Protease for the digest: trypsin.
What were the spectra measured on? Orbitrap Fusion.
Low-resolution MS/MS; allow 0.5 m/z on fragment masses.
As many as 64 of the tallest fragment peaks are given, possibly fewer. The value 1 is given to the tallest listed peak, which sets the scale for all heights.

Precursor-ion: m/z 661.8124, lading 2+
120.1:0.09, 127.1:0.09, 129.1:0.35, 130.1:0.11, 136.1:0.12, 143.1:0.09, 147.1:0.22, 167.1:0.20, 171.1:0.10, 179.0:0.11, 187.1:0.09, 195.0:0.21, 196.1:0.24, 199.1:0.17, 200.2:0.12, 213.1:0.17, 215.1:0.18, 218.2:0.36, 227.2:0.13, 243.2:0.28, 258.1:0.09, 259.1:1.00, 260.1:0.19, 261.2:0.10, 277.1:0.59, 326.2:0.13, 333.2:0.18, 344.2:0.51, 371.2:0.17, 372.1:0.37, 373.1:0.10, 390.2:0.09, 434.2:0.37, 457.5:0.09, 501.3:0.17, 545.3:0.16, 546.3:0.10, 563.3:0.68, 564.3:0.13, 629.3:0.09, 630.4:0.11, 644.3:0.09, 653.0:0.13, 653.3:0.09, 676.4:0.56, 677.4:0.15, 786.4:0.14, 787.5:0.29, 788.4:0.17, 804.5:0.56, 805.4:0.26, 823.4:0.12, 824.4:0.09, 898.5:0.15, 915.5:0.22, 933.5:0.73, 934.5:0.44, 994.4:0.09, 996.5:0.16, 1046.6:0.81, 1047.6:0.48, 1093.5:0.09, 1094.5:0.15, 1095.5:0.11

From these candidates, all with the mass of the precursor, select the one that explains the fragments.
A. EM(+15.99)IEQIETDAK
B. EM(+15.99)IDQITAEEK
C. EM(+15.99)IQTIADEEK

(A)
Compare the matched b and y ions: 11 for A, 6 for B and 7 for C.

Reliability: 0.99
Fragment annotation: {"147.1": "y(1) +K", "218.2": "y(2) +A", "333.2": "y(3) +D", "434.2": "y(4) +T", "563.3": "y(5) +E", "676.4": "y(6) +I", "804.5": "y(7) +Q", "933.5": "y(8) +E", "1046.6": "y(9) +I", "277.1": "b(2) +EM(+15.99)", "390.2": "b(3) +I", "129.1": "y(1)-H2O", "545.3": "y(5)-H2O", "786.4": "y(7)-H2O", "787.5": "y(7)-NH3", "915.5": "y(8)-H2O", "259.1": "b(2)-H2O", "372.1": "b(3)-H2O", "501.3": "b(4)-H2O", "629.3": "b(5)-H2O", "630.4": "b(5)-NH3", "653.0": "p-H2O 2+", "373.1": "b(3)-H2O M+1", "564.3": "y(5) M+1", "677.4": "y(6) M+1", "788.4": "y(7)-NH3 M+1", "805.4": "y(7) M+1", "934.5": "y(8) M+1", "1047.6": "y(9) M+1"}